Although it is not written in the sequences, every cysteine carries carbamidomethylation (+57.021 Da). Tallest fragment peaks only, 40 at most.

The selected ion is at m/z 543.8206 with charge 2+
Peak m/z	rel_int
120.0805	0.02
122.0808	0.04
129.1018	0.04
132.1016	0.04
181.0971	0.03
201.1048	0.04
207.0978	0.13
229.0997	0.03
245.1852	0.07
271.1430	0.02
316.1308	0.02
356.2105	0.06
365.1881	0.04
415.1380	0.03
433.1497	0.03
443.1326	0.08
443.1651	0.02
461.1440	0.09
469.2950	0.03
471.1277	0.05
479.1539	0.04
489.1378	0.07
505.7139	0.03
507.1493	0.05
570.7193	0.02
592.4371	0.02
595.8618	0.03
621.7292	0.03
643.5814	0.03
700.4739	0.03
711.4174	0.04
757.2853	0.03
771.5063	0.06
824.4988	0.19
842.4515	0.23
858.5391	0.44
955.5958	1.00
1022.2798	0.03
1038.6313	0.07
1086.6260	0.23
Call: MPSASRVILL
Probability correct: 0.99
Could also be: nothing close
PTMs: none
Mass error: -0.0 ppm
Share of listed intensity explained: 63%
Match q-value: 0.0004
Observed mass: 1085.627 Da
Order taken from the database: S5-V7
Matched peaks:
mz,ion
132.10,y1
201.10,a2
229.10,b2
245.19,y2
316.13,b3
365.19,b7²⁺
469.30,y9-H2O²⁺
700.47,y6
771.51,y7
842.45,b8
858.54,y8
955.60,y9
1086.63,parent

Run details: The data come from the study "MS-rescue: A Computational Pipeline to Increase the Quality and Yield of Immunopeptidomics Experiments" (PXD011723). Organism: Homo sapiens. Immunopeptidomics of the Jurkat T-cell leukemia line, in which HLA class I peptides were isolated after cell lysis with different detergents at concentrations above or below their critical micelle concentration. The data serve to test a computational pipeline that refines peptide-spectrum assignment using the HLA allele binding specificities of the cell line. The workflow contained no protease digestion step. Mass spectrometer: Orbitrap Fusion Lumos.